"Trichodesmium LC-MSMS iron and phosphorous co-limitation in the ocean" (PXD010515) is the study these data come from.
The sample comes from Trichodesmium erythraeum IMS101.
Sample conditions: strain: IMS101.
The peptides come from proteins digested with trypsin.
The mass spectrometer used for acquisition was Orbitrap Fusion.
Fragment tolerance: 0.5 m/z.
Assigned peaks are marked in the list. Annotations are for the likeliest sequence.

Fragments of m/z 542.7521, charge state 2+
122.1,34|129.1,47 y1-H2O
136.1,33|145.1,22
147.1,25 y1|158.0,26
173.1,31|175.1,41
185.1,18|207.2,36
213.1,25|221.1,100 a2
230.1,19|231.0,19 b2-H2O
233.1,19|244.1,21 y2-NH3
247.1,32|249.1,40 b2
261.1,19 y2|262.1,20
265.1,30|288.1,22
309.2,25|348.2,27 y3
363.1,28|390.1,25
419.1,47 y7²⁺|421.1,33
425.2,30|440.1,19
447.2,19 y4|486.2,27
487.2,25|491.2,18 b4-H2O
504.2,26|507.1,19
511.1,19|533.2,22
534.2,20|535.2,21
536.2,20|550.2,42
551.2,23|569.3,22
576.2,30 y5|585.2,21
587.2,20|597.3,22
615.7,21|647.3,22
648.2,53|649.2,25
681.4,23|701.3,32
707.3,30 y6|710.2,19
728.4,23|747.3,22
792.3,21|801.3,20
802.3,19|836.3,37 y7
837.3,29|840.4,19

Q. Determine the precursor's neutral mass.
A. 1083.490 Da [(m/z − 1.00728) × 2].

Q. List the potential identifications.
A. TFEMEVSNK (99%)

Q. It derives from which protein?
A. Pathogenesis related protein-like (Tery_2575, Q111Q2), residues 70 to 78.